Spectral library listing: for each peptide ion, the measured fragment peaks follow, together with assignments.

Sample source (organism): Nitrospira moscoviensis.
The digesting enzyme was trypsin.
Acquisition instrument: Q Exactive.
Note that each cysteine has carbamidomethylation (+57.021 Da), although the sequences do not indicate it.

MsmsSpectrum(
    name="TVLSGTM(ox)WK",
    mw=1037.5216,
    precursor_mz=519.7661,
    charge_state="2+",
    peak_list=[(72.081, 11.2, "imm(V)"), (72.362, 8.6), (73.047, 6.5), (74.060, 3.5, "a1"), (79.450, 1.5), (84.081, 9.0, "imm(K-NH3)"), (86.097, 33.5, "imm(L/I)"), (91.058, 15.7), (92.911, 1.5), (101.071, 8.1), (105.549, 1.3), (110.071, 8.8), (114.363, 1.5), (117.585, 1.9), (120.081, 2.9), (128.107, 3.2), (129.102, 12.3, "y1-H2O"), (130.065, 4.6), (130.086, 2.2, "y1-NH3"), (147.113, 1.8, "y1"), (149.044, 11.1), (155.117, 1.9), (159.092, 2.2, "imm(W)"), (167.055, 35.9), (168.055, 3.2), (173.128, 100.0, "a2"), (175.118, 4.5), (180.228, 1.4), (185.127, 1.6), (185.163, 8.3), (201.122, 35.7, "b2"), (213.158, 2.8), (218.267, 1.4), (223.062, 4.8), (223.155, 1.8), (225.042, 3.3), (239.092, 9.4), (240.135, 1.6), (246.107, 1.6, "internal-SGT"), (256.166, 1.7), (281.050, 5.1), (285.155, 2.0), (299.060, 90.3), (330.613, 1.5), (333.190, 7.4, "y2"), (344.975, 20.9), (359.026, 10.9), (375.127, 1.8), (393.142, 1.5, "internal-SGTM(ox)"), (415.036, 7.8), (415.084, 1.5), (416.228, 2.0, "y3-CH4SO"), (544.314, 4.1), (574.295, 3.3, "y5-CH4SO"), (638.289, 3.1, "y5"), (643.397, 2.6), (661.326, 11.0, "y6-CH4SO"), (725.326, 9.8, "y6"), (726.316, 2.8), (756.392, 2.1), (774.407, 14.2, "y7-CH4SO"), (828.457, 6.8), (838.401, 6.5, "y7"), (901.349, 2.4)]
)
Confidence: high, 99%

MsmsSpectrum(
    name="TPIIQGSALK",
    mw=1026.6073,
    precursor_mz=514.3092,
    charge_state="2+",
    peak_list=[(72.081, 15.9), (72.101, 8.5), (74.060, 19.6, "a1"), (84.045, 8.6, "imm(Q-NH3)"), (84.081, 29.6, "imm(K-NH3)"), (86.097, 100.0, "imm(L/I)"), (101.071, 7.6, "imm(Q)"), (102.055, 5.5), (110.071, 7.2), (120.080, 11.4), (127.086, 3.1), (129.102, 36.8, "y1-H2O"), (130.064, 2.4), (130.086, 19.0, "y1-NH3"), (136.075, 5.6), (141.102, 3.3), (147.076, 4.0), (147.112, 32.9, "y1"), (153.102, 3.6), (155.081, 7.6), (157.133, 13.1, "internal-AL-CO"), (159.091, 4.9), (169.096, 3.5), (171.112, 32.1, "a2"), (175.118, 7.6), (181.096, 3.1, "b2-H2O"), (183.148, 39.7, "internal-PI-CO"), (185.128, 2.8, "internal-AL"), (197.128, 2.6), (198.087, 3.3, "internal-GSA-H2O"), (199.107, 26.4, "b2"), (199.180, 7.3, "internal-II-CO"), (204.134, 3.6), (211.143, 21.0, "internal-PI"), (216.097, 3.1, "internal-GSA"), (227.174, 3.7, "internal-II"), (242.150, 4.3, "internal-IQ"), (260.196, 7.1, "y2"), (270.143, 3.0), (294.180, 10.1, "b3-H2O"), (301.186, 3.6), (312.190, 17.6, "b3"), (324.227, 5.2, "internal-PII"), (326.144, 2.8), (327.126, 6.7), (329.181, 5.2, "internal-GSAL"), (331.233, 4.7, "y3"), (338.108, 2.5), (397.279, 3.0, "a4"), (412.216, 3.2), (418.263, 3.1, "y4"), (425.274, 4.3, "b4"), (429.242, 2.6), (439.226, 3.3), (440.213, 4.5), (457.239, 3.9), (463.786, 12.6, "y9++"), (475.285, 19.2, "y5"), (570.319, 2.8), (585.330, 4.9, "y6-H2O"), (586.319, 14.3, "y6-NH3"), (603.341, 17.3, "y6"), (716.427, 40.6, "y7"), (829.511, 16.7, "y8")]
)
Confidence: high, 99%

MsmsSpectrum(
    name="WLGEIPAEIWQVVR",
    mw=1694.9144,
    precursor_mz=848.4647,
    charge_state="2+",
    peak_list=[(120.080, 22.1), (129.102, 25.3), (130.064, 15.5), (136.075, 23.3), (141.101, 5.9), (147.111, 12.0), (155.080, 8.0), (157.133, 9.5), (159.077, 6.2), (159.090, 21.4, "imm(W)"), (169.095, 10.9), (171.112, 8.1), (173.127, 12.6), (175.118, 19.2, "y1"), (183.112, 9.0), (183.148, 11.3), (185.127, 14.5), (187.070, 9.8), (187.086, 6.4), (187.143, 6.5), (197.127, 7.0), (200.101, 5.4), (200.142, 13.4), (201.086, 9.4), (201.122, 12.0), (209.034, 5.2), (211.143, 11.2), (215.137, 7.5), (217.136, 6.9), (226.118, 8.6), (228.133, 6.1), (229.117, 9.3), (242.149, 11.0), (243.131, 5.3), (254.147, 5.3), (255.147, 18.4), (259.090, 6.1), (261.155, 6.7), (268.163, 5.9), (272.175, 40.4, "a2"), (274.185, 7.3, "y2"), (298.139, 8.2, "internal-PAE"), (300.165, 18.2, "b2"), (324.228, 7.3), (357.186, 8.3, "b3"), (379.235, 5.3), (458.240, 8.1, "a4"), (469.208, 6.6), (485.280, 8.1), (486.236, 13.1, "b4"), (554.296, 6.3), (571.332, 5.1), (591.310, 9.5), (662.349, 5.0), (687.385, 5.0, "y5"), (697.341, 4.9), (800.475, 6.2, "y6"), (804.403, 4.9), (915.178, 4.9), (1097.603, 100.0, "y9"), (1198.587, 6.3), (1210.686, 16.1, "y10"), (1269.614, 5.7), (1396.747, 20.8, "y12")]
)
Confidence: high, 99%

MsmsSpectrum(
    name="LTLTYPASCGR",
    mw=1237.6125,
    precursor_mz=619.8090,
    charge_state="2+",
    peak_list=[(86.097, 65.6, "imm(L/I)"), (93.806, 2.9), (101.071, 5.4), (102.055, 3.0), (110.071, 29.1), (112.076, 3.3), (120.080, 9.6), (129.102, 25.1), (136.075, 30.6, "imm(Y)"), (141.102, 3.6, "internal-PA-CO"), (142.123, 4.8), (147.112, 6.6), (152.107, 4.8), (153.629, 3.1), (157.096, 4.8), (158.092, 7.5, "y1-NH3"), (158.942, 3.0), (162.022, 3.1), (167.093, 4.9), (169.096, 4.3, "internal-PA"), (169.133, 6.5), (175.118, 16.7, "y1"), (179.392, 3.2), (183.148, 8.8), (187.143, 24.5, "a2"), (190.097, 6.1), (195.087, 5.2), (197.128, 23.9, "b2-H2O"), (200.139, 3.9), (215.138, 37.0, "b2"), (219.111, 3.6), (225.336, 2.9), (227.102, 2.9), (234.197, 3.6), (237.122, 3.7, "internal-TY-CO"), (247.106, 4.4, "internal-TY-H2O"), (254.149, 3.5), (262.118, 3.8), (265.117, 7.2, "internal-TY"), (277.151, 3.0), (298.175, 15.1), (310.210, 9.3, "b3-H2O"), (324.148, 10.0, "y6++"), (360.189, 4.5), (379.199, 3.6), (411.259, 7.3, "b4-H2O"), (443.225, 4.7), (461.237, 4.5), (470.396, 3.3), (471.222, 3.1), (475.649, 3.5), (479.200, 4.4, "y4"), (546.326, 4.1), (550.237, 7.9, "y5"), (557.906, 4.2), (563.167, 3.6), (630.255, 9.0), (647.291, 100.0, "y6"), (649.285, 5.2), (737.578, 3.4), (793.386, 7.1), (810.353, 26.0, "y7"), (911.398, 22.2, "y8"), (1024.462, 8.3)]
)
Confidence: high, 99%

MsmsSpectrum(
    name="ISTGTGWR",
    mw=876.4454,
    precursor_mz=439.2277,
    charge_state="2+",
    peak_list=[(69.070, 4.8), (70.066, 24.2), (72.078, 5.4), (72.081, 27.4), (72.464, 15.8), (72.469, 7.2), (72.472, 7.2), (74.061, 10.7, "imm(T)"), (84.045, 3.4), (84.081, 19.3), (86.097, 100.0, "imm(L/I)"), (95.403, 4.8), (98.561, 3.8), (103.103, 3.0), (110.071, 11.1), (112.086, 4.0, "imm(R-NH3)"), (114.091, 3.6), (129.102, 23.4), (130.086, 6.9), (136.075, 59.5), (144.080, 12.2), (147.112, 13.0), (153.575, 4.0), (170.661, 3.5), (173.128, 9.5, "a2"), (175.118, 5.2, "y1"), (201.123, 4.0, "b2"), (209.035, 5.9), (215.137, 7.2), (218.149, 4.9), (235.143, 29.3), (244.164, 17.1), (331.196, 7.9), (402.233, 4.3), (576.284, 5.4, "y5"), (616.360, 14.7), (677.331, 8.3, "y6"), (764.364, 7.8, "y7"), (836.147, 6.0)]
)
Confidence: high, 99%